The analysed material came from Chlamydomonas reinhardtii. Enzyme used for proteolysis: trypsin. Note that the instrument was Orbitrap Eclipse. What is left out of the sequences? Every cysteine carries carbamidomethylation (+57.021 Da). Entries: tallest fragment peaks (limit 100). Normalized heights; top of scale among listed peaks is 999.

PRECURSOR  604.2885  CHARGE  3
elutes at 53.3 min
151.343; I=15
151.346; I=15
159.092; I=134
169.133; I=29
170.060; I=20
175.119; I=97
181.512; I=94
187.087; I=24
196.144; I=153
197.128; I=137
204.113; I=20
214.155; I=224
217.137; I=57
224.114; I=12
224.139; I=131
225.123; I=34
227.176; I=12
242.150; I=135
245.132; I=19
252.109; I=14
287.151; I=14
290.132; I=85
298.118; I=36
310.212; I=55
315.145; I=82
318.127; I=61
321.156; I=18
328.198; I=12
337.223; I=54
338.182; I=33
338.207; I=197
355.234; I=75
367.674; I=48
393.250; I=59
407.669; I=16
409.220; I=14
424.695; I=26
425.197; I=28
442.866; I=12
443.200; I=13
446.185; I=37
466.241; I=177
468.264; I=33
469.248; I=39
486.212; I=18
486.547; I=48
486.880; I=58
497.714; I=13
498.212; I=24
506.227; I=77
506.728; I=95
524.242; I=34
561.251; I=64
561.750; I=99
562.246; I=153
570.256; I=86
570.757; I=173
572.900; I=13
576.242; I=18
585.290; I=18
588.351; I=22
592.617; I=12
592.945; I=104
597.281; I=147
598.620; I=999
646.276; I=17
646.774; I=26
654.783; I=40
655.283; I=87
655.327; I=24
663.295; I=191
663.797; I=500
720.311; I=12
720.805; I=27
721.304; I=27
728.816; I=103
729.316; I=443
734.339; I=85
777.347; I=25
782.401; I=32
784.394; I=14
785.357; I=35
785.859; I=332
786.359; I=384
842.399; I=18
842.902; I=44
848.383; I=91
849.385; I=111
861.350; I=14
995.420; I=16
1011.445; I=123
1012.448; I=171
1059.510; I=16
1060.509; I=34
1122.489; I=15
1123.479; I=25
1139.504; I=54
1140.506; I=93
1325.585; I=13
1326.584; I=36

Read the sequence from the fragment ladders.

Neutral precursor mass: 1809.844 Da, from m/z 604.2885 at charge 3+.

y series, C-terminal end first, starting from the mass of water plus a proton (19.018):
y1 175.119: +156.101 = R
y2 338.182: +163.063 = Y
y3 409.220: +71.038 = A
y4 466.241: +57.021 = G
y5 597.281: +131.040 = M
y6 734.339: +137.058 = H
y7 848.383: +114.044 = N
y8 1011.445: +163.062 = Y
y9 1139.504: +128.059 = Q
y10 1325.585: +186.081 = W
Delta mass, final y ion to intact peptide (MH+): 485.27 = a gap that this step does not resolve

b ions read from the N-terminal end; the starting point is a proton (1.007):
b2 242.150: +241.143 = a gap that may be L/I + Q (this step gives no order)
b3 355.234: +113.084 = L/I

b 355.234 plus y 1325.585 differs from the neutral mass plus two protons by 131.04 = M

Partial sequence: <gap 241.143>LMWQYNHMGAYR. L = Leu or Ile.

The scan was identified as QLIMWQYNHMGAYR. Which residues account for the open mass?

QL accounts for the 241.143 gap (calc. 241.143).
Total: 1809.844 Da calculated, 1809.844 Da from the precursor.

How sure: near certain
Peak assignments:
159.092 Imm-W
175.119 y1
214.155 a2
217.137 internal-IM-CO
224.114 internal-NH-CO
224.139 b2-H2O
225.123 b2-NH3
227.176 internal-LI
242.150 b2
245.132 internal-IM
252.109 internal-NH
287.151 internal-WQ-CO
290.132 internal-MW-CO
315.145 internal-WQ
318.127 internal-MW
321.156 y2-NH3
337.223 b3-H2O
338.182 y2
338.207 b3-NH3
355.234 b3
367.674 y6²⁺
409.220 y3
424.695 y7²⁺
425.197 y7²⁺ iso1
446.185 internal-MWQ
466.241 y4
468.264 b4-H2O
469.248 b4-NH3
486.212 y11³⁺
497.714 y8-NH3²⁺
506.227 y8²⁺
506.728 y8²⁺ iso1
570.256 y9²⁺
597.281 y5
654.783 y10-NH3²⁺
655.327 b5-NH3
663.295 y10²⁺
728.816 y11²⁺
734.339 y6
782.401 b6-H2O
785.357 y12²⁺
848.383 y7
1011.445 y8
1059.510 b8-H2O
1139.504 y9
1325.585 y10